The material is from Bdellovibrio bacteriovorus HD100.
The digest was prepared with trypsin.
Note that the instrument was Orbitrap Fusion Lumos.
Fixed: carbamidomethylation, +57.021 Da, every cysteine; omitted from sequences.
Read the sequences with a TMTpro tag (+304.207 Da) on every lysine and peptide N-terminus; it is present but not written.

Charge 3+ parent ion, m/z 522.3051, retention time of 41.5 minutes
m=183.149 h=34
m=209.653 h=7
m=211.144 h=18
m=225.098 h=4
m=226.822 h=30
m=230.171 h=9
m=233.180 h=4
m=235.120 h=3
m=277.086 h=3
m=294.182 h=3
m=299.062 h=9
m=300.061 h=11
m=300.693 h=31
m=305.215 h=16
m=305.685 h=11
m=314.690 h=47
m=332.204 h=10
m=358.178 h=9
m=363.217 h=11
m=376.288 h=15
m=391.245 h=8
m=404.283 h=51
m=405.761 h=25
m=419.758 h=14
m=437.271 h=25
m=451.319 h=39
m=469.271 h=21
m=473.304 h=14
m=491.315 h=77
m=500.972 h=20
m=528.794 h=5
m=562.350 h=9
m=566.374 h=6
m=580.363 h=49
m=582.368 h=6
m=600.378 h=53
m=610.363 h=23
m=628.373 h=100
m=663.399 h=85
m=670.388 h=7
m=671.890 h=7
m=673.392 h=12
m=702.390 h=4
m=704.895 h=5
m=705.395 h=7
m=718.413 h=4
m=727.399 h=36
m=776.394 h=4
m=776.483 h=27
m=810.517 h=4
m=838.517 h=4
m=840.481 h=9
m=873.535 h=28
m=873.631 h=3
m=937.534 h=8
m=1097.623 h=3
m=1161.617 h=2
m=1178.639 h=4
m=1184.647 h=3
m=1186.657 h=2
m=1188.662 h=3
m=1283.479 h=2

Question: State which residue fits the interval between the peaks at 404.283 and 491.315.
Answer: The residue matching the gap of 87.032 is serine (S), residue mass 87.032.

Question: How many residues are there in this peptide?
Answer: Residues: 8.

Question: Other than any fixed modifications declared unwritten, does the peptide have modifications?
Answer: Yes, modified as follows: oxidation on M6.

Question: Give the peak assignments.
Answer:
mz,ion
451.319,y1 +K
580.363,y2 +E
727.399,y3 +M(ox)
840.481,y4 +L
937.534,y5 +P
469.271,y5^2
1161.617,y7 +SH
404.283,b1 +V
491.315,b2 +S
628.373,b3 +H
314.690,b3^2
363.217,b4^2 +P
838.517,b5 +L
419.758,b5^2
562.350,y2-18
663.399,y3-64
776.483,y4-64
873.535,y5-64
437.271,y5-64^2
528.794,y6-18^2
1097.623,y7-64
473.304,b2-18
610.363,b3-18
305.685,b3-18^2
376.288,a1
600.378,a3
810.517,a5
500.972,prec-64^3
183.149,internal-PL-28
211.144,internal-PL
225.098,internal-SH
235.120,internal-HP
277.086,internal-M(ox)E
358.178,internal-PLM(ox)
305.215,whole tag

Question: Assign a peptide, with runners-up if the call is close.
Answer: VSHPLM(ox)EK
Confidence: 0.99

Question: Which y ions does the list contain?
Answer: y1, y2, y3, y4, y5 and y7.

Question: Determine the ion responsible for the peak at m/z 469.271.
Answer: Assignment for m/z 469.271: y5^2, i.e. the last 5 residues (PLMEK), charge 2+.